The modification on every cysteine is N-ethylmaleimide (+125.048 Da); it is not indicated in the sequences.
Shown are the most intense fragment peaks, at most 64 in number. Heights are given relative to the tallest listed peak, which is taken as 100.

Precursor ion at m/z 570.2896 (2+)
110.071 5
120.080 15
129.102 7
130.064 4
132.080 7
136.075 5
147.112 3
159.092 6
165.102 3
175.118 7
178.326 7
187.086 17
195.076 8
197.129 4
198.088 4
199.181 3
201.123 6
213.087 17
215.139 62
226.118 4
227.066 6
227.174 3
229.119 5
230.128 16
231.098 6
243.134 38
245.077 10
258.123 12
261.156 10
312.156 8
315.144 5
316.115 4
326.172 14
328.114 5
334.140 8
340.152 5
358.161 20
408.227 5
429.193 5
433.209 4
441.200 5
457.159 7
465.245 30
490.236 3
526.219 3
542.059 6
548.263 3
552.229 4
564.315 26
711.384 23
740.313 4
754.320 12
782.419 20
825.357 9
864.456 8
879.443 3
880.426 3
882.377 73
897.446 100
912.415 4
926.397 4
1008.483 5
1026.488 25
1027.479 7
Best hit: LEDAFVGFNK
Probability: 0.99
Formula: C53H78N12O16
Monoisotopic mass: 1138.5659 Da
Intensity explained: 56%
Backbone bonds with an ion: 9 of 9
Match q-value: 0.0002
Order not fixed by the main ion series: none
Peak assignments: 147.11 (y1 +K), 261.16 (y2 +N), 408.23 (y3 +F), 465.25 (y4 +G), 564.32 (y5 +V), 711.38 (y6 +F), 782.42 (y7 +A), 897.45 (y8 +D), 1026.49 (y9 +E), 243.13 (b2 +LE), 358.16 (b3 +D), 129.10 (y1-18), 879.44 (y8-18), 880.43 (y8-17), 1008.48 (y9-18), 340.15 (b3-18), 215.14 (a2), 227.07 (ED-18 internal), 245.08 (ED internal), 316.12 (EDA internal), 334.14 (DAF internal), 433.21 (DAFV internal), 120.08 (immonium F)

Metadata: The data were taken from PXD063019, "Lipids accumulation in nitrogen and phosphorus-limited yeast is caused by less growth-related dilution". The study's record names Yarrowia lipolytica and Rhodotorula toruloides. Recorded for this sample: strain: IFO0880; material: cells; method: label-free data-dependent acquisition, Orbitrap Fusion Lumos. The digesting enzyme was trypsin. Fragment ions were generated by HCD.